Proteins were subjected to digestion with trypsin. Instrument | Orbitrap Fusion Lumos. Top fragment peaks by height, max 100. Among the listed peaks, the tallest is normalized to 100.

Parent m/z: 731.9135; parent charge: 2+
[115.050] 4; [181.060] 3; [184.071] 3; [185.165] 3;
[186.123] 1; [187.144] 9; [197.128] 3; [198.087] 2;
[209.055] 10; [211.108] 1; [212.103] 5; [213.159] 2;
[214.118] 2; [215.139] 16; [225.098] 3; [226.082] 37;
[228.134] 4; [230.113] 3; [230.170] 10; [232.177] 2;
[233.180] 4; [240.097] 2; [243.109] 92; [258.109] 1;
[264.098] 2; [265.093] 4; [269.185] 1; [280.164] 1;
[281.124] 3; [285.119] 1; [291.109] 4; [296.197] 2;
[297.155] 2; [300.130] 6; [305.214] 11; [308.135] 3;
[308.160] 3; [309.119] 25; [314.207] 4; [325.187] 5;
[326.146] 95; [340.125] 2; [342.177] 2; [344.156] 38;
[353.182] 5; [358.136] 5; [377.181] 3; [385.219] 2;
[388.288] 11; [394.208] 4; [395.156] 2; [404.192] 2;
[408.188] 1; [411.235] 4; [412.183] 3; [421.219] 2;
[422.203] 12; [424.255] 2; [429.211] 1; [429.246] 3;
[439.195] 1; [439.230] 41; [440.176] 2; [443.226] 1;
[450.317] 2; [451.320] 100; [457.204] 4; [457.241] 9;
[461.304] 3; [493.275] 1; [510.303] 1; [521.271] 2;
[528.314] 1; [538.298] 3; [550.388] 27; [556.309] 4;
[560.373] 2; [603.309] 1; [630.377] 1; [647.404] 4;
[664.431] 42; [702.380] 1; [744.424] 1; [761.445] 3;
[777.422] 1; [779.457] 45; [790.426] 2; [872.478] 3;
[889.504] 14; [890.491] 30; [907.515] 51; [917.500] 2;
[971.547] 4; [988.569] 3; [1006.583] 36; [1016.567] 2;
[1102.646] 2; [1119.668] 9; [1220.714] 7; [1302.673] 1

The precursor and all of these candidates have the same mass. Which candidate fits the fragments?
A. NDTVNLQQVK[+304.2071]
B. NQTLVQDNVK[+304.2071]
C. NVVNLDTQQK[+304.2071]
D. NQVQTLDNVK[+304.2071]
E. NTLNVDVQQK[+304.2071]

Option B: NQTLVQDNVK[+304.2071]. Matching the b and y ions to the spectrum gives 2 for A, 12 for B, 2 for C, 7 for D and 2 for E.

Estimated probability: 0.99
Peak assignments: 185.165 = internal-LV-CO | 186.123 = internal-NV-CO | 187.144 = internal-TL-CO | 197.128 = internal-TL-H2O | 212.103 = internal-QT-H2O | 213.159 = internal-LV | 214.118 = internal-NV | 215.139 = internal-TL | 225.098 = b2-H2O | 226.082 = b2-NH3 | 228.134 = internal-VQ | 230.113 = internal-QT | 243.109 = b2 | 296.197 = internal-TLV-H2O | 305.214 = whole tag | 314.207 = internal-TLV | 326.146 = b3-H2O | 344.156 = b3 | 358.136 = internal-QDN | 429.246 = a4 | 439.230 = b4-H2O | 451.320 = y1 | 457.204 = internal-VQDN | 457.241 = b4 | 528.314 = a5 | 538.298 = b5-H2O | 550.388 = y2 | 556.309 = b5 | 647.404 = y3-NH3 | 664.431 = y3 | 761.445 = y4-H2O | 779.457 = y4 | 889.504 = y5-H2O | 890.491 = y5-NH3 | 907.515 = y5 | 988.569 = y6-H2O | 1006.583 = y6 | 1102.646 = y7-NH3 | 1119.668 = y7 | 1220.714 = y8